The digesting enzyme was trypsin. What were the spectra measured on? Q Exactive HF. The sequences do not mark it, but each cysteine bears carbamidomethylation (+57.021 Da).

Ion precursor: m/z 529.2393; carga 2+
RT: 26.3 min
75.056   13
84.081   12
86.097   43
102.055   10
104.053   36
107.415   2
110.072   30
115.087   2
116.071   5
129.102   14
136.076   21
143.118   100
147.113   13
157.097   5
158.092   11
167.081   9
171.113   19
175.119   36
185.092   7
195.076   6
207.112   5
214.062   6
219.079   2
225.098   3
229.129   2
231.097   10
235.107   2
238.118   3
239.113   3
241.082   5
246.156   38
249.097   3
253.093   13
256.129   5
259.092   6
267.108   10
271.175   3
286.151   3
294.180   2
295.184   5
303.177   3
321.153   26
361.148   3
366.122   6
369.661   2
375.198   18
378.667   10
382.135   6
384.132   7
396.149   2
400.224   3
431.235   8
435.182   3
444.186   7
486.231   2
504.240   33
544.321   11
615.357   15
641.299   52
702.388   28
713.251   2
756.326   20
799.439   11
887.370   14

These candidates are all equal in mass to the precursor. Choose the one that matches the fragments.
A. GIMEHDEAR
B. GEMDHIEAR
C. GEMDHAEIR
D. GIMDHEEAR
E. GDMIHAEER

The answer is GIMDHEEAR, option D. Matched b and y ions per candidate: 8 for A, 3 for B, 1 for C, 11 for D and 4 for E.

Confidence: 0.99
Fragment annotation:
* 86.097 = imm. L/I
* 102.055 = imm. E
* 104.053 = imm. M
* 110.072 = imm. H
* 143.118 = a(2)
* 158.092 = y(1)-NH3
* 171.113 = b(2)
* 175.119 = y(1)
* 225.098 = DH-CO internal
* 229.129 = y(2)-NH3
* 231.097 = EE-CO internal
* 239.113 = HE-CO internal
* 241.082 = EE-H2O internal
* 246.156 = y(2)
* 249.097 = HE-H2O internal
* 253.093 = DH internal
* 259.092 = EE internal
* 267.108 = HE internal
* 321.153 = y(5)++
* 369.661 = y(6)-H2O++
* 375.198 = y(3)
* 378.667 = y(6)++
* 382.135 = DHE internal
* 384.132 = MDH internal
* 396.149 = HEE internal
* 435.182 = y(7)-H2O++
* 444.186 = y(7)++
* 486.231 = y(4)-H2O
* 504.240 = y(4)
* 641.299 = y(5)
* 756.326 = y(6)
* 887.370 = y(7)